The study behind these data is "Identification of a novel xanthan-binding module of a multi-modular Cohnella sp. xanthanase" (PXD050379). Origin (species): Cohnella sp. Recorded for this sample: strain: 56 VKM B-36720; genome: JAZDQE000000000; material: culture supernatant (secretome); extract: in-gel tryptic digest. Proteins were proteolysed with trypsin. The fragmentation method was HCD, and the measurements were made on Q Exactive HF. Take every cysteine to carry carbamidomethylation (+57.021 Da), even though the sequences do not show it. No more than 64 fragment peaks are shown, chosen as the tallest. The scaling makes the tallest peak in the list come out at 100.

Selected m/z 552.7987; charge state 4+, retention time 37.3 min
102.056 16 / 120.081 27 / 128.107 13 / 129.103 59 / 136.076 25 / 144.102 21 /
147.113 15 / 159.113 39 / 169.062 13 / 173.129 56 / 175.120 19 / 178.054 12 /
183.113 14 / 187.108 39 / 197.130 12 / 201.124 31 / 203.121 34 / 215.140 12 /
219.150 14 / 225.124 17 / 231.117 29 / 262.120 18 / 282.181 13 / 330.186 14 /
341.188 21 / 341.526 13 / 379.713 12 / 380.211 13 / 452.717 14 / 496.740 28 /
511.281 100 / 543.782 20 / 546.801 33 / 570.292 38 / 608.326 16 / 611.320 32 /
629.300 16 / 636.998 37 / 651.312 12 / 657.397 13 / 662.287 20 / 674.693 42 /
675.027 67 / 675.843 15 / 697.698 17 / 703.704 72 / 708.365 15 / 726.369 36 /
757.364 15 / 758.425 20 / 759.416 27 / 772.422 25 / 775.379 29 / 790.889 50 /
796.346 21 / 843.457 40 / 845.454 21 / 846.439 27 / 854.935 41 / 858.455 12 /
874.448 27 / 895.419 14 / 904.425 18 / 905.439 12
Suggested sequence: VSLSIKETEEAPAQPERAPR
Conf.: almost certain, 99%
Other contenders: none
Chemical formula: C94H158N28O33; Calculated mass: 2207.1546 Da; Explained intensity: 49%; Backbone bonds with an ion: 11 of 19; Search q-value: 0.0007; Precursor neutral mass: 2207.166 Da; Stretches of unproven order: S4-I5, P12-P19
Assigned peaks: 102.06 (Imm-E), 159.11 (a2), 173.13 (internal-SL-CO), 175.12 (y1), 183.11 (internal-SL-H2O), 187.11 (b2), 201.12 (internal-SL), 282.18 (b3-H2O), 341.19 (y9+++), 511.28 (y9++), 546.80 (y10++), 570.29 (y15+++), 611.32 (y11++), 637.00 (y17+++), 674.69 (y18+++), 675.03 (y18+++ M+1), 675.84 (y12++), 703.70 (y19+++), 726.37 (y13++), 790.89 (y14++), 854.94 (y15++)